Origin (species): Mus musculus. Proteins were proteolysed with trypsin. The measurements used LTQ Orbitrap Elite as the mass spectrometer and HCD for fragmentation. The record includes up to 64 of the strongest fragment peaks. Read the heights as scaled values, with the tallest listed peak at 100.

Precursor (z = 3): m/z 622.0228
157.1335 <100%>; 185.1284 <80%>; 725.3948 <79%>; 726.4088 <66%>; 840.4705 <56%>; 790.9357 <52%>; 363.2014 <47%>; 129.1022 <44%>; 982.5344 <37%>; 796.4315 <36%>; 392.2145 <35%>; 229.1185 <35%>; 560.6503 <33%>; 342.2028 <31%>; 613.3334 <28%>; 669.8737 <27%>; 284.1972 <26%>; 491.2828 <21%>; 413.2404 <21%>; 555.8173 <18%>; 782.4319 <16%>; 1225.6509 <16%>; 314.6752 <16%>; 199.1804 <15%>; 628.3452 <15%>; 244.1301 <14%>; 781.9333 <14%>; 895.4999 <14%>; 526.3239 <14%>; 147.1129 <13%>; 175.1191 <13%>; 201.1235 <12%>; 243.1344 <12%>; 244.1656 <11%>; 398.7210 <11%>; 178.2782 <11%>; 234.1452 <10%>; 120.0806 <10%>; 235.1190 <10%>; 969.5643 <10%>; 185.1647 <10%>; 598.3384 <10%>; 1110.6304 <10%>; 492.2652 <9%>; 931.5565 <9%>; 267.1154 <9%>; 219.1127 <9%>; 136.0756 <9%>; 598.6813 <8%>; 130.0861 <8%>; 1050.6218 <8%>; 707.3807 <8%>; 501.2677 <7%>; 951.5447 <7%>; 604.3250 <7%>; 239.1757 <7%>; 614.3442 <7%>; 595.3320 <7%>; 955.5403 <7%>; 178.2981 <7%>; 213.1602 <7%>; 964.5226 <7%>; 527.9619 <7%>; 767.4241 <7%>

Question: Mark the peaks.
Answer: 147.1129 y1, 234.1452 y2, 392.2145 y4, 491.2828 y5, 628.3452 y6, 314.6752 y6++, 725.3948 y7, 363.2014 y7++, 796.4315 y8, 398.7210 y8++, 895.4999 y9, 982.5344 y10, 1110.6304 y11, 555.8173 y11++, 1225.6509 y12, 613.3334 y12++, 669.8737 y13++, 726.4088 y14++, 790.9357 y15++, 840.4705 y16++, 560.6503 y16+++, 185.1284 b2, 284.1972 b3, 413.2404 b4, 526.3239 b5, 969.5643 b9, 129.1022 y1-H2O, 130.0861 y1-NH3, 707.3807 y7-H2O, 964.5226 y10-H2O, 604.3250 y12-H2O++, 781.9333 y15-H2O++, 951.5447 b9-H2O, 1050.6218 b10-H2O, 157.1335 a2, 185.1647 int LV-CO, 201.1235 int VE-CO, 213.1602 int LV, 229.1185 int VE, 235.1190 int PH, 243.1344 int EL, 244.1301 int DK, 342.2028 int LVE, 782.4319 y15-H2O++ iso1

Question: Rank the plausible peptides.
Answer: ALVELIDKSVAPHVSASK (confidence 0.99)